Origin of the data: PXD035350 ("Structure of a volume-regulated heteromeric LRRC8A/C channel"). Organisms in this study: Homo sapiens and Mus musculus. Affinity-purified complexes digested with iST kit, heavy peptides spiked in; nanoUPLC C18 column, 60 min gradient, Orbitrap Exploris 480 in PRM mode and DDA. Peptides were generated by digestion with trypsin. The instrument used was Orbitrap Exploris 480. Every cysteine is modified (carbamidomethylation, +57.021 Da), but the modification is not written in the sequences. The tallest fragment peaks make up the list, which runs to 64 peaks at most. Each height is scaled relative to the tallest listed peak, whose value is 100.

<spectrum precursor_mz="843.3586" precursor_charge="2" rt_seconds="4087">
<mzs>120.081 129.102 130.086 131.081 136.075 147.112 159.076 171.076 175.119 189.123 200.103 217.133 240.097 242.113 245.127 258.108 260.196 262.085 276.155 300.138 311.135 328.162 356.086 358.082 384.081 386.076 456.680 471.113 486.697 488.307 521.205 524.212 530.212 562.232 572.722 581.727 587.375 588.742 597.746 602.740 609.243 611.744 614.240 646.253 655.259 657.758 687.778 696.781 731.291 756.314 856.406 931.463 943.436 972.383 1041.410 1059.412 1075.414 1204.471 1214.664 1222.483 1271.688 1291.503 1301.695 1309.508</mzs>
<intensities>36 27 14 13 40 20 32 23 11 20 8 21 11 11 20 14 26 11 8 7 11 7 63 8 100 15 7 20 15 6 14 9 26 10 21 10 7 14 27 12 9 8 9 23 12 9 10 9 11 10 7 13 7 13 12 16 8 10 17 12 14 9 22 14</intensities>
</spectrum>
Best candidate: FPMADGHTDSYSTSAV
Est. probability: 99%
Calculated mass: 1684.7039 Da
Matched intensity: 36%
Cleavages seen: 9 of 15
Source protein: Liprin-alpha-1 (PPFIA1, Q13136)
Peptide ends: one end was not made by the enzyme
Ions assigned: 120.08 immonium F | 136.08 immonium Y | 189.12 y2+ | 217.13 a2+ | 245.13 b2+ | 276.16 y3+ | 300.14 internal PMA | 486.70 b9++ | 521.21 b10-H2O++ | 530.21 b10++ | 562.23 b5+ | 602.74 b11-H2O++ | 609.24 internal PMADGH | 611.74 b11++ | 646.25 b12-H2O++ | 655.26 b12++ | 696.78 b13-H2O++ | 756.31 b7+ | 972.38 b9+ | 1041.41 b10-H2O+ | 1059.41 b10+ | 1204.47 b11-H2O+ | 1222.48 b11+ | 1291.50 b12-H2O+ | 1309.51 b12+